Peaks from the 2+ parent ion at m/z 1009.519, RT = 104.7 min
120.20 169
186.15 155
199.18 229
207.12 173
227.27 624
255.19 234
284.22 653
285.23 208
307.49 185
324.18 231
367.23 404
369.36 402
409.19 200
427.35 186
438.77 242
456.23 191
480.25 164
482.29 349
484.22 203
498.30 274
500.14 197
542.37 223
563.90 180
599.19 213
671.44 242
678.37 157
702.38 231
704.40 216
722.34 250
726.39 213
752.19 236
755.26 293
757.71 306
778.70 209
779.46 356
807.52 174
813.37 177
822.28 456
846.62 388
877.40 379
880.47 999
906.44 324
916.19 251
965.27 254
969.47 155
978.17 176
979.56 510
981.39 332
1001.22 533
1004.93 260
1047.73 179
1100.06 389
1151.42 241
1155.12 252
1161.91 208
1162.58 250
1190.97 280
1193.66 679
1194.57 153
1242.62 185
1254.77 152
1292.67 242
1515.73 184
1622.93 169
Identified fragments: 678.37 y(6); 779.46 y(7) +T; 880.47 y(8) +T; 979.56 y(9) +V; 1193.66 y(11) +DV; 1292.67 y(12) +V; 227.27 b(2) +IL; 284.22 b(3) +G; 498.30 b(5) +IT; 726.39 b(7) +DL; 807.52 b(8)-H2O; 199.18 a(2); 369.36 a(4); 1194.57 y(11)+i
Assignment: ILGITDLVDVVTTSDDADR
Certainty: near certain
Mods: none
Elemental formula: C85H144N22O34
Monoisotopic mass: 2017.0215 Da
Share of listed intensity explained: 32%
Backbone bonds with an ion: 9 of 18

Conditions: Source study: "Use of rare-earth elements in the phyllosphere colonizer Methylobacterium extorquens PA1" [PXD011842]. Sample organism: Methylorubrum extorquens PA1. Sample conditions: strain: PA1; material: bacterial cells. The peptides result from digestion with trypsin. Precursors were fragmented using HCD; instrument: Orbitrap Fusion. Low-resolution MS/MS; allow 0.5 m/z on fragment masses.